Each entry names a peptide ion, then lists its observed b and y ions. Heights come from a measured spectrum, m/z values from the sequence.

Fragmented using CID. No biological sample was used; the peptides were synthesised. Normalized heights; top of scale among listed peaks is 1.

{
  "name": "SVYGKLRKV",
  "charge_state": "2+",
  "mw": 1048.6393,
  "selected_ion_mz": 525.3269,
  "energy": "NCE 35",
  "mzs": [187.108, 246.181, 258.187, 268.147, 322.234, 324.689, 350.171, 350.745, 402.282, 402.740, 407.193, 432.277, 466.787, 481.811, 515.366, 535.287, 643.461, 648.372, 700.483, 804.473, 863.546, 932.568, 962.615],
  "intensities": [0.04, 0.02, 0.01, 0.01, 0.03, 0.01, 0.02, 0.06, 0.07, 0.07, 0.01, 1.00, 0.25, 0.04, 0.20, 0.01, 0.07, 0.02, 0.27, 0.04, 0.23, 0.01, 0.01],
  "label": ["b2", "y2", "y4^2+", "b5^2+", "y5^2+", "b6^2+", "b3", "y6^2+", "y3", "b7^2+", "b4", "y7^2+", "b8^2+", "y8^2+", "y4", "b5", "y5", "b6", "y6", "b7", "y7", "b8", "y8"]
}

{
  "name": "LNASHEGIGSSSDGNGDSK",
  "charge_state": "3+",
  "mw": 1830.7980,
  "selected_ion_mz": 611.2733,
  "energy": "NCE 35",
  "mzs": [175.090, 228.134, 234.145, 289.132, 299.171, 326.656, 346.646, 349.172, 355.167, 386.203, 390.162, 406.193, 411.709, 433.678, 440.220, 477.194, 483.736, 505.705, 520.236, 523.262, 527.252, 562.247, 570.768, 577.258, 590.757, 628.281, 652.305, 655.279, 656.792, 692.285, 709.326, 713.813, 723.808, 742.324, 767.324, 779.317, 799.838, 802.843, 822.410, 843.354, 859.864, 866.349, 879.432, 953.381, 966.464, 1010.402, 1053.496, 1123.486, 1140.528, 1180.508, 1426.619],
  "intensities": [0.01, 0.16, 0.18, 0.01, 0.05, 0.01, 0.02, 0.04, 0.02, 0.01, 0.08, 0.10, 0.06, 0.20, 0.14, 0.11, 0.23, 0.28, 0.09, 0.05, 0.22, 0.19, 0.17, 0.58, 0.07, 0.53, 0.12, 0.06, 0.07, 0.61, 0.12, 0.09, 0.05, 0.07, 0.22, 0.79, 0.50, 1.00, 0.53, 0.06, 0.26, 0.38, 0.18, 0.14, 0.13, 0.22, 0.04, 0.01, 0.01, 0.01, 0.01],
  "label": ["y3^2+", "b2", "y2", "y6^2+", "b3", "b6^2+", "y7^2+", "y3", "b7^2+", "b4", "y8^2+", "y4", "b8^2+", "y9^2+", "b9^2+", "y10^2+", "b10^2+", "y11^2+", "y5", "b5", "b11^2+", "y12^2+", "b12^2+", "y6", "y13^2+", "b13^2+", "b6", "y14^2+", "b14^2+", "y7", "b7", "b15^2+", "y15^2+", "b16^2+", "y16^2+", "y8", "b17^2+", "y17^2+", "b8", "b18^2+", "y18^2+", "y9", "b9", "y10", "b10", "y11", "b11", "y12", "b12", "y13", "b15"]
}

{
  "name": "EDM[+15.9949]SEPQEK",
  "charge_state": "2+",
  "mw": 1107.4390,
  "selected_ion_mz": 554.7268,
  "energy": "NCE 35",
  "mzs": [245.077, 251.137, 276.155, 315.658, 359.174, 392.112, 404.214, 432.692, 479.144, 490.205, 501.267, 608.187, 630.309, 705.240, 717.341, 833.298, 864.377, 962.341, 979.404],
  "intensities": [0.01, 0.01, 0.03, 0.01, 0.01, 0.02, 0.01, 0.08, 0.01, 0.02, 1.00, 0.06, 0.09, 0.01, 0.14, 0.01, 0.03, 0.02, 0.01],
  "label": ["b2", "y4^2+", "y2", "y5^2+", "y6^2+", "b3", "y3", "y7^2+", "b4", "y8^2+", "y4", "b5", "y5", "b6", "y6", "b7", "y7", "b8", "y8"]
}